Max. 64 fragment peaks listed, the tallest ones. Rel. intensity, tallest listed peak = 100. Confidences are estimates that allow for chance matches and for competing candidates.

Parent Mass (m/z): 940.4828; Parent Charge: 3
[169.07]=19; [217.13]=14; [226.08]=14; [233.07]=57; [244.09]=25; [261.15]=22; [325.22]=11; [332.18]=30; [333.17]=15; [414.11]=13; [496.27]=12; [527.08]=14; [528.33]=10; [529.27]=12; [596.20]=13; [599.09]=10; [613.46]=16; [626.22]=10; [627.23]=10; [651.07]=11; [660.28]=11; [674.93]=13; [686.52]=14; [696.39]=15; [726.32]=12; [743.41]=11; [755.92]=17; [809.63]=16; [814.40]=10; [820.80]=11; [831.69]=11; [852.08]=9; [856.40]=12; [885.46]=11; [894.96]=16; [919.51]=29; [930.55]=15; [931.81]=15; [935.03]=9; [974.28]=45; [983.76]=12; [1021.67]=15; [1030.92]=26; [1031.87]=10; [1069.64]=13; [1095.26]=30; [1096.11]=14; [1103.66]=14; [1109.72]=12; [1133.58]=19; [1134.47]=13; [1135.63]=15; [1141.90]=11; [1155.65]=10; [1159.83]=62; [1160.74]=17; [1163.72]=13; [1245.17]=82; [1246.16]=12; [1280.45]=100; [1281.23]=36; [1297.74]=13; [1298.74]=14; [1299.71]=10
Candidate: M[Oxidation]IAGLEEISEGELYIGDKLVNDVAPK, probable
Modifications: oxidation on M1
Chemical formula: C124H203N29O43S
Share of listed intensity explained: 37%
Source protein: ABC transporter related (Ccel_2909, B8I8A3)
Position in protein: 49-74
Species: Ruminiclostridium cellulolyticum
Neutral mass: 2818.427 Da
Fragment annotation: 244.09 [y2], 414.11 [y4], 529.27 [y5], 983.76 [y9], 1155.65 [y11], 930.55 [y17++], 974.28 [y18++], 1095.26 [y20++], 1159.83 [y21++], 1280.45 [y24++], 261.15 [b2], 332.18 [b3], 226.08 [y2-H2O], 233.07 [a2]

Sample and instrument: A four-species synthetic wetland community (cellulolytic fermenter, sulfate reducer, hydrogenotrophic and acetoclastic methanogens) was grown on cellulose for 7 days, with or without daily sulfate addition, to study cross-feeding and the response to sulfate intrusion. Experimental condition: organism: Ruminiclostridium cellulolyticum + Desulfovibrio vulgaris + Methanospirillum hungatei + Methanosaeta concilii; strain: H10 + Hildenborough + JF-1 + GP6; material: cells (quad-culture cell pellet); medium: modified VM medium with 10 g/L cellulose. The protease used was trypsin. Instrument: LTQ Orbitrap Elite; fragmentation: HCD. Fragment tolerance: 0.5 m/z.